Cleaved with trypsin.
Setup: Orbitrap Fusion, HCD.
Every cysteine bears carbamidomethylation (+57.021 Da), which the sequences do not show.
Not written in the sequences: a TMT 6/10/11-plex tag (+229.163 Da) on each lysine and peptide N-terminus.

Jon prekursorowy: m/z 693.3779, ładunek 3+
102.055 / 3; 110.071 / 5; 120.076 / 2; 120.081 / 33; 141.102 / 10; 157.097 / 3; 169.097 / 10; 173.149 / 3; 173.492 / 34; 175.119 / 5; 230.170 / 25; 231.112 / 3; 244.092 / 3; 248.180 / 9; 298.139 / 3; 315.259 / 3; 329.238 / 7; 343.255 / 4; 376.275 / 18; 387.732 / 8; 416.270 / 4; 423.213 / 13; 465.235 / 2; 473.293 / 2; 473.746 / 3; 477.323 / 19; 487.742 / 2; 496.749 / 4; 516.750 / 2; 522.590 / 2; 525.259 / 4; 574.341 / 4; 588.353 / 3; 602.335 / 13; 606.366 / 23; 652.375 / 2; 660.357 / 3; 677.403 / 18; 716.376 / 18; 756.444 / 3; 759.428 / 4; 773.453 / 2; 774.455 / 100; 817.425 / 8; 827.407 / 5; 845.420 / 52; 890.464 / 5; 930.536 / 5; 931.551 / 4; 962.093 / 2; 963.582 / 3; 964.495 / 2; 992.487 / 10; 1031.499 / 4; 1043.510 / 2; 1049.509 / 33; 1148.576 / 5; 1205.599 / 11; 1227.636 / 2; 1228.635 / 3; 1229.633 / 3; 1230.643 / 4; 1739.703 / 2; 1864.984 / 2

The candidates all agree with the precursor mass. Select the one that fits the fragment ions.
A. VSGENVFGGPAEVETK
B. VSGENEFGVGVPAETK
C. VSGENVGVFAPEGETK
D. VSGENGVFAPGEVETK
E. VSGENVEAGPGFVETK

The answer is VSGENEFGVGVPAETK, option B. How many b and y ions match? 8 for A, 17 for B, 8 for C, 8 for D and 8 for E.

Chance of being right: 99%
Annotated peaks: 102.06 = imm(E) | 120.08 = imm(F) | 141.10 = int. PA-CO | 157.10 = int. GV | 169.10 = int. PA | 230.17 = whole tag | 244.09 = int. EN | 298.14 = int. PAE | 329.24 = b1 | 376.28 = y1 | 387.73 = y5++ | 416.27 = b2 | 473.29 = b3 | 477.32 = y2 | 574.34 = a4 | 588.35 = y3-H2O | 602.34 = b4 | 606.37 = y3 | 677.40 = y4 | 716.38 = b5 | 756.44 = y5-H2O | 774.46 = y5 | 817.43 = a6 | 827.41 = b6-H2O | 845.42 = b6 | 930.54 = y7 | 964.50 = a7 | 992.49 = b7 | 1031.50 = b8-H2O | 1049.51 = b8 | 1148.58 = b9 | 1205.60 = b10